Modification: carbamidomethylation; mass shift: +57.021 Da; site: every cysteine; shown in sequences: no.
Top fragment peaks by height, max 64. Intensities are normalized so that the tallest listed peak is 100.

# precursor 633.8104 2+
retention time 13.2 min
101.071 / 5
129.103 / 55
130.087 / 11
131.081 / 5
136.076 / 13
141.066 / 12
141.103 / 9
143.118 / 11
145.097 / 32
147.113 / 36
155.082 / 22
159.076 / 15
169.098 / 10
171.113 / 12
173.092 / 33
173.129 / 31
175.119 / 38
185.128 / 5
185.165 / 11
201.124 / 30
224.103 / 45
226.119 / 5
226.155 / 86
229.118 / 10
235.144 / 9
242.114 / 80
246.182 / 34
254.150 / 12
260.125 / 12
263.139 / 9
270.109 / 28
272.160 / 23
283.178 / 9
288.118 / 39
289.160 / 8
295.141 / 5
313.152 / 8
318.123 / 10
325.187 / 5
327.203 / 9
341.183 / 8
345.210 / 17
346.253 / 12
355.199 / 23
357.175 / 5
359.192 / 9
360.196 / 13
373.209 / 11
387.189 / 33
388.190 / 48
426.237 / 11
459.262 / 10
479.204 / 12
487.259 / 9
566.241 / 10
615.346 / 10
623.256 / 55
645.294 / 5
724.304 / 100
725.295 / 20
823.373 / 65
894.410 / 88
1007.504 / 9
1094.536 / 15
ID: ATSIAVTGSGSCR
Assignment confidence: 99%
Modified residues: only the fixed ones
Elemental formula: C49H87N17O20S
Intensity explained: 54%
Bonds covered: 9 of 12
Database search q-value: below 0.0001
From protein: Dystroglycan 1 (DAG1, A0ABI7ZVM0)
Organism: Felis catus
Observed mass: 1265.606 Da
Residues whose order the peaks leave open: A1-T2, G10-C12
Ions assigned:
724.304,y7
894.410,y9
242.114,b3-H2O
823.373,y8
623.256,y6
175.119,y1
173.092,b2
145.097,a2
173.129,int(SI-CO)
201.124,int(SI)
272.160,int(SIA)
355.199,b4-H2O
155.082,b2-H2O
159.076,int(TG)
1094.536,y11
141.066,int(TG-H2O)
254.150,int(SIA-H2O)
479.204,y4
260.125,b3
171.113,int(AV)
373.209,b4
143.118,int(AV-CO)
426.237,b5-H2O
318.123,y2-NH3
566.241,y5
1007.504,y10
131.081,int(TG-CO)
185.128,int(IA)

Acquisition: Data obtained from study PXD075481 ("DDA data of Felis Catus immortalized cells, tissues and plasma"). The sample was obtained from Felis catus. Resource study building a PeptideAtlas of the domestic cat proteome from immortalized feline cell lines, several tissues and serum using DDA proteomics. Tissues come from a single healthy cat, acquired as technical replicate runs; the aim is identification coverage, not comparison between groups. Sample conditions: material: brain tissue; health: healthy. Protease: trypsin. Precursors were fragmented using HCD; instrument: Q Exactive HF.